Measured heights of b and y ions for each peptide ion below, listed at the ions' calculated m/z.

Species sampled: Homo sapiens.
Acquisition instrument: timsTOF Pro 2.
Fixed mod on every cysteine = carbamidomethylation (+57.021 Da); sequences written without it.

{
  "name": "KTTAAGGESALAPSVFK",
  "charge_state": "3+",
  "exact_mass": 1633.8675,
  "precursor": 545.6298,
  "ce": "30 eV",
  "peakList": [[289.171,41,"y5++"],[294.181,15,"y2"],[381.231,19,"y7++"],[393.250,17,"y3"],[402.198,30,"b9++"],[402.235,9,"b4"],[437.717,24,"b10++"],[473.272,18,"b5"],[480.282,22,"y4"],[530.293,13,"b6"],[577.334,89,"y5"],[587.315,15,"b7"],[648.372,100,"y6"],[703.370,10,"y15++"],[716.357,40,"b8"],[744.888,14,"b16++"],[761.456,50,"y7"],[803.389,31,"b9"],[832.493,15,"y8"],[874.427,41,"b10"],[919.525,10,"y9"],[987.511,17,"b11"],[1162.610,14,"y12"]]
}

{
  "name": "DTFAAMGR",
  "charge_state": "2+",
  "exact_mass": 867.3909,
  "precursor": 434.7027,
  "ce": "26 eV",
  "peakList": [[217.082,9,"b2"],[232.140,10,"y2"],[363.181,19,"y3"],[364.150,16,"b3"],[434.218,100,"y4"],[435.187,12,"b4"],[505.255,82,"y5"],[506.225,14,"b5"],[652.324,91,"y6"]]
}

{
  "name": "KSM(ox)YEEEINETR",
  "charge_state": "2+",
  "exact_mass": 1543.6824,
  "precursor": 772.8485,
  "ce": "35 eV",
  "peakList": [[519.252,59,"y4"],[526.233,46,"b4"],[632.336,31,"y5"],[655.276,100,"b5"],[890.421,69,"y7"],[1019.464,32,"y8"],[1026.445,69,"b8"],[1269.530,50,"b10"],[1329.563,55,"y10"],[1416.595,51,"y11"]]
}

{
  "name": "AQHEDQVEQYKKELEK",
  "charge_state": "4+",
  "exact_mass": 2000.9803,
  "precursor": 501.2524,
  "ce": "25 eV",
  "peakList": [[291.119,30,"b5++"],[337.162,22,"b3"],[355.149,24,"b6++"],[469.271,23,"y7++"],[518.282,28,"y4"],[533.301,65,"y8++"],[581.231,48,"b5"],[597.822,76,"y9++"],[646.377,26,"y5"],[647.356,79,"y10++"],[678.813,34,"b11++"],[709.290,100,"b6"],[711.385,31,"y11++"],[768.899,23,"y12++"],[774.472,9,"y6"],[808.358,21,"b7"],[833.420,28,"y13++"],[937.401,5,"b8"],[937.535,33,"y7"]]
}

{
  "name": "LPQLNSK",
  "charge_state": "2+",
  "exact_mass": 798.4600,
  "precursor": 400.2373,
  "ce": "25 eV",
  "peakList": [[234.145,9,"y2"],[339.203,5,"b3"],[348.188,17,"y3"],[452.287,6,"b4"],[461.272,14,"y4"],[566.330,3,"b5"],[589.330,47,"y5"],[653.362,5,"b6"],[686.383,100,"y6"]]
}

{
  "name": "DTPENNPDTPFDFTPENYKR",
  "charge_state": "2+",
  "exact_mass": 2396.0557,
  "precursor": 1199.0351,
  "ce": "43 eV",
  "peakList": [[443.177,52,"b4"],[580.320,20,"y4"],[671.263,96,"b6"],[806.416,100,"y6"],[883.343,18,"b8"],[984.391,38,"b9"],[1054.532,93,"y8"],[1514.727,20,"y12"]]
}

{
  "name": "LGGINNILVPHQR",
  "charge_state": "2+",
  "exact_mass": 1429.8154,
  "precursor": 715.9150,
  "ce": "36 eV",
  "peakList": [[440.236,100,"y3"],[537.289,66,"y4"],[636.358,81,"y5"],[682.388,59,"b7"],[749.442,81,"y6"],[862.526,37,"y7"],[894.541,34,"b9"],[976.569,34,"y8"]]
}

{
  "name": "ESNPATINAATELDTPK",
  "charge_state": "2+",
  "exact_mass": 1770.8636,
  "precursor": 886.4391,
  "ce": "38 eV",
  "peakList": [[244.166,26,"y2"],[331.125,32,"b3"],[345.213,33,"y3"],[428.178,64,"b4"],[460.240,28,"y4"],[499.215,44,"b5"],[573.324,28,"y5"],[600.262,51,"b6"],[702.367,21,"y6"],[713.346,54,"b7"],[803.415,15,"y7"],[827.389,28,"b8"],[874.452,55,"y8"],[898.427,26,"b9"],[945.489,24,"y9"],[969.464,17,"b10"],[1059.532,100,"y10"],[1070.511,13,"b11"],[1172.616,36,"y11"],[1273.663,7,"y12"],[1312.638,23,"b13"],[1344.701,12,"y13"],[1441.753,28,"y14"]]
}

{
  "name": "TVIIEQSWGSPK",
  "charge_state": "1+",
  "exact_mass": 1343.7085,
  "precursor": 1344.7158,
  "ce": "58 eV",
  "peakList": [[314.207,54,"b3"],[331.198,52,"y3"],[388.219,8,"y4"],[427.292,85,"b4"],[556.334,25,"b5"],[574.298,42,"y5"],[661.330,31,"y6"],[684.393,28,"b6"],[771.425,44,"b7"],[789.389,48,"y7"],[918.432,24,"y8"],[957.504,100,"b8"],[1014.525,45,"b9"],[1031.516,15,"y9"],[1101.557,18,"b10"],[1144.600,35,"y10"]]
}

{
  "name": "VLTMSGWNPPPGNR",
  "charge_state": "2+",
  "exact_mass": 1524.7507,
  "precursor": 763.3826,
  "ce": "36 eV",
  "peakList": [[213.160,60,"b2"],[314.207,43,"b3"],[443.236,24,"y4"],[532.280,100,"b5"],[540.289,17,"y5"],[589.301,22,"b6"],[637.342,48,"y6"],[751.385,45,"y7"],[775.381,53,"b7"],[889.424,21,"b8"],[937.464,42,"y8"],[994.485,23,"y9"],[1081.517,10,"y10"],[1083.529,7,"b10"],[1180.582,17,"b11"],[1212.558,14,"y11"]]
}